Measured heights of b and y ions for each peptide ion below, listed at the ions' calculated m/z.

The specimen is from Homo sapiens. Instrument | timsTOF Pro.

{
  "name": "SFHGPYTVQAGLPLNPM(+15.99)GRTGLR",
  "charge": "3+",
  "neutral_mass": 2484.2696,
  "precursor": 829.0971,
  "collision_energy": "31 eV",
  "peaks": {"1340.7467": [14.7, "y12"], "1258.6215": [16.5, "b12"], "1227.6626": [26.8, "y11"], "1145.5375": [20.8, "b11"], "1130.6099": [27.9, "y10"], "1099.5442": [47.6, "b21 2+"], "1020.5096": [15.2, "b19 2+"], "1017.5258": [30.9, "y9"], "1017.4789": [22.0, "b9"], "942.4591": [8.6, "b18 2+"], "791.9042": [23.3, "b15 2+"], "734.9063": [24.8, "y14 2+"], "734.8828": [39.7, "b14 2+"], "670.8770": [100.0, "y12 2+"], "629.8144": [91.4, "b12 2+"], "614.3350": [82.5, "y11 2+"], "573.2723": [52.6, "b11 2+"], "565.8086": [12.9, "y10 2+"], "509.2665": [26.1, "y9 2+"], "288.2030": [26.8, "y2"]}
}

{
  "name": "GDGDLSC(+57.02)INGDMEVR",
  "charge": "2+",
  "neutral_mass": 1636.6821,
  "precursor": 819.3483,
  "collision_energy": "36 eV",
  "peaks": {"1463.5778": [28.8, "b14"], "1093.4764": [50.4, "y9"], "933.4459": [92.8, "y8"], "820.3618": [40.6, "y7"], "649.2974": [100.0, "y5"]}
}

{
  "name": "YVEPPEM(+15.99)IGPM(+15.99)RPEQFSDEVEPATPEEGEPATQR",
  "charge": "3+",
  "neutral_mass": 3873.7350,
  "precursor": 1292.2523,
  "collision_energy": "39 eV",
  "peaks": {"1382.6547": [18.5, "y13"], "1381.6199": [100.0, "b24 2+"], "1214.5648": [34.1, "y11"], "1113.5171": [42.2, "y10"], "756.3522": [97.0, "y14 2+"], "691.8310": [86.7, "y13 2+"], "572.3151": [70.4, "y5"], "557.2622": [80.0, "y10 2+"]}
}

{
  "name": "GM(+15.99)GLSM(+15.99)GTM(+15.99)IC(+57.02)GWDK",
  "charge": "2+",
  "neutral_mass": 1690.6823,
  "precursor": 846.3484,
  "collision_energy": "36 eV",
  "peaks": {"1230.4952": [66.7, "y10"], "1187.4563": [75.7, "b11"], "1027.4257": [8.1, "b10"], "1026.4384": [83.8, "y8"], "925.3906": [57.7, "y7"], "665.2712": [85.6, "y5"], "609.2371": [86.5, "b6"], "505.2405": [63.1, "y4"], "462.2017": [79.3, "b5"], "205.0641": [100.0, "b2"]}
}

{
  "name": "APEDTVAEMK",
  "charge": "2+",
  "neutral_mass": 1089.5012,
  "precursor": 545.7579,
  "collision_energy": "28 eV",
  "peaks": {"1019.4714": [19.8, "y9"], "922.4186": [100.0, "y8"], "813.3625": [54.4, "b8"], "793.3760": [69.3, "y7"], "678.3491": [82.2, "y6"], "613.2828": [54.4, "b6"], "577.3014": [56.4, "y5"], "514.2144": [48.5, "b5"], "478.2330": [54.4, "y4"], "407.1959": [39.6, "y3"], "298.1397": [77.2, "b3"]}
}

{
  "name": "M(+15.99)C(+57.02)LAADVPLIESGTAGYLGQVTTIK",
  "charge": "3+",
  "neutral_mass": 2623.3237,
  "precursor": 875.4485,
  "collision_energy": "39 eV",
  "peaks": {"1395.7478": [55.6, "y14"], "1150.6466": [50.3, "y11"], "1100.5479": [36.6, "b10"], "1079.6095": [31.4, "y10"], "1022.5881": [34.0, "y9"], "987.4638": [85.0, "b9"], "974.0435": [19.0, "y19 2+"], "924.5093": [23.5, "y18 2+"], "874.3798": [30.1, "b8"], "859.5247": [34.6, "y8"], "819.4409": [37.3, "y16 2+"], "777.3270": [100.0, "b7"], "746.4407": [46.4, "y7"], "698.3776": [29.4, "y14 2+"], "689.4192": [30.1, "y6"], "678.2585": [69.3, "b6"], "654.8615": [39.9, "y13 2+"], "626.3508": [41.8, "y12 2+"], "563.2316": [37.9, "b5"], "561.3607": [83.0, "y5"], "540.3084": [66.0, "y10 2+"], "492.1945": [57.5, "b4"], "462.2922": [72.6, "y4"], "421.1574": [43.2, "b3"], "361.2445": [56.2, "y3"], "260.1969": [29.4, "y2"]}
}

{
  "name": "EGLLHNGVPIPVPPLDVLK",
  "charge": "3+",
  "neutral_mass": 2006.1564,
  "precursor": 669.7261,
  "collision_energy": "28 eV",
  "peaks": {"1030.5680": [5.8, "b10"], "977.6030": [21.3, "y9"], "917.4839": [11.6, "b9"], "880.5502": [34.8, "y8"], "820.4312": [48.4, "b8"], "781.4818": [37.4, "y7"], "662.3746": [58.7, "b13 2+"], "515.7877": [61.3, "b10 2+"], "489.3051": [58.1, "y9 2+"], "459.2456": [100.0, "b9 2+"]}
}

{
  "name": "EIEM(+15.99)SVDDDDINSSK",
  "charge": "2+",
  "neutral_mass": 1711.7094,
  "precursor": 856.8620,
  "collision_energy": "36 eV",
  "peaks": {"1470.5901": [32.1, "y13"], "1278.5042": [49.7, "b11"], "1194.5121": [49.0, "y11"], "1107.4800": [45.3, "y10"], "1008.4116": [54.1, "y9"], "893.3847": [51.6, "y8"], "778.3577": [66.7, "y7"], "705.3124": [63.5, "b6"], "606.2440": [100.0, "b5"], "548.3038": [72.3, "y5"], "519.2119": [79.9, "b4"], "435.2198": [48.4, "y4"], "372.1765": [33.3, "b3"], "321.1768": [63.5, "y3"]}
}

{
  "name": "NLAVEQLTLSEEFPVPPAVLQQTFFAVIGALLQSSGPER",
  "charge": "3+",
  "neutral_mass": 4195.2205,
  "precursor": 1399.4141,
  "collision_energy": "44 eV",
  "peaks": {"1474.7424": [100.0, "b13"], "1263.6893": [58.4, "y24 2+"], "986.5266": [41.5, "y9"], "869.4727": [53.9, "b8"], "760.3584": [32.3, "y7"], "632.2998": [52.3, "y6"], "545.2678": [88.5, "y5"], "527.2824": [64.6, "b5"], "458.2358": [57.7, "y4"], "401.2143": [51.6, "y3"]}
}

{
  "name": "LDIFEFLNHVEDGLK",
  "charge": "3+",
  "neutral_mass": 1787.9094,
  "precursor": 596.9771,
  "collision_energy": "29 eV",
  "peaks": {"838.4199": [45.6, "y14 2+"], "797.4152": [54.4, "y7"], "780.9065": [26.2, "y13 2+"], "724.3644": [100.0, "y12 2+"], "650.8303": [45.6, "y11 2+"], "586.3090": [71.2, "y10 2+"]}
}